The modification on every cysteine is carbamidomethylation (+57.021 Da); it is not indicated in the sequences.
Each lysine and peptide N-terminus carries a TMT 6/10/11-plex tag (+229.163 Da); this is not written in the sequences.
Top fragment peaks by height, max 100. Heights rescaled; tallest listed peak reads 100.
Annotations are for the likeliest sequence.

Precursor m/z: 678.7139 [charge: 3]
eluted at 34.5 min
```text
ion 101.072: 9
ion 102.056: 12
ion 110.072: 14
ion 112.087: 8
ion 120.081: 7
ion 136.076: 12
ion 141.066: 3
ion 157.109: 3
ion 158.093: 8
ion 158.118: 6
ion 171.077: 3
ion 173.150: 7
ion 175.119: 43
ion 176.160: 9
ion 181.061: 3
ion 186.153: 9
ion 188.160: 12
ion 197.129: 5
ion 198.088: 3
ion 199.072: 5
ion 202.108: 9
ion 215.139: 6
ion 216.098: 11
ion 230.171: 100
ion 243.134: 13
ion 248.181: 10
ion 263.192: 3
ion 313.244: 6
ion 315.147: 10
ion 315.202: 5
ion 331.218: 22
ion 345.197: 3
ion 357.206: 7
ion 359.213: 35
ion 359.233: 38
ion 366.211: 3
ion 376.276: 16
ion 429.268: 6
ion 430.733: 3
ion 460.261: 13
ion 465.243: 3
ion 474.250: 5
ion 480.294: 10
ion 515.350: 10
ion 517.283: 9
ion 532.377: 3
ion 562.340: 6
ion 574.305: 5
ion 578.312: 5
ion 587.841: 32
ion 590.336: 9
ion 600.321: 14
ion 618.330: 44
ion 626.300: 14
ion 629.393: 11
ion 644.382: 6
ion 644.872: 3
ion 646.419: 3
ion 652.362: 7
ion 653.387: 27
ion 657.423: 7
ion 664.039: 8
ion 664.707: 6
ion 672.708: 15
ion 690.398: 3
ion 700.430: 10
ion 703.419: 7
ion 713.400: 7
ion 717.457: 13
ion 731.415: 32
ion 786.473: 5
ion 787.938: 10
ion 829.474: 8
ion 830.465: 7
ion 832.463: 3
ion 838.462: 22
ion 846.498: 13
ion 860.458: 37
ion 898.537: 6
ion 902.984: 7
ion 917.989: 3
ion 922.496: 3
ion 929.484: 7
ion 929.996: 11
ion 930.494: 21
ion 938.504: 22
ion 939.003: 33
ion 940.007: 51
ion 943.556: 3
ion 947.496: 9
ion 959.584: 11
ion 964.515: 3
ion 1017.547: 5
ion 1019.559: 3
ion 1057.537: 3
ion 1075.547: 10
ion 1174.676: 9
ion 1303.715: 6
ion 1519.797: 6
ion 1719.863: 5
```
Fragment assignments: 175.119 -> y1 | 532.377 -> y2 | 646.419 -> y3 | 717.457 -> y4 | 359.233 -> y4²⁺ | 846.498 -> y5 | 959.584 -> y6 | 480.294 -> y6²⁺ | 1174.676 -> y8 | 587.841 -> y8²⁺ | 1303.715 -> y9 | 652.362 -> y9²⁺ | 787.938 -> y12²⁺ | 838.462 -> y13²⁺ | 359.213 -> b1 | 460.261 -> b2 | 517.283 -> b3 | 618.330 -> b4 | 731.415 -> b5 | 860.458 -> b6 | 947.496 -> b7 | 1075.547 -> b8 | 157.109 -> y1-H2O | 158.093 -> y1-NH3 | 515.350 -> y2-NH3 | 629.393 -> y3-NH3 | 315.202 -> y3-NH3²⁺ | 700.430 -> y4-NH3 | 829.474 -> y5-NH3 | 600.321 -> b4-H2O | 713.400 -> b5-H2O | 929.484 -> b7-H2O | 1057.537 -> b8-H2O | 331.218 -> a1 | 590.336 -> a4 | 703.419 -> a5 | 832.463 -> a6 | 672.708 -> prec-H2O³⁺ | 197.129 -> TL-H2O internal | 198.088 -> SQ-H2O internal | 215.139 -> TL internal | 216.098 -> SQ internal | 243.134 -> LE internal | 101.072 -> immonium Q | 102.056 -> immonium E | 112.087 -> immonium R-NH3 | 230.171 -> tag ion
Candidates:
* ETGTLESQLEANKR, probability 99%
Calculated monoisotopic mass: 2033.1159 Da
Bond coverage: 13 of 13
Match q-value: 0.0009
Organism: Mus musculus
Neutral mass: 2033.120 Da

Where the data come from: Species of origin: Mus musculus. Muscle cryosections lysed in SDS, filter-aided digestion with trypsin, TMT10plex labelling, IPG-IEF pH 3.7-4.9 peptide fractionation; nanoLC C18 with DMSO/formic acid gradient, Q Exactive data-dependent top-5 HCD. Sample conditions: strain: C57BL/6 background; material: tibialis anterior muscle; health: mixed: healthy and Duchenne muscular dystrophy models; time: 16 weeks of age; multiplexed genotypes: wild type, mdx, mdx52 (3 mice each); fraction: IEF fraction 65. Protease for the digest: trypsin. Fragmentation: HCD; instrument: Q Exactive.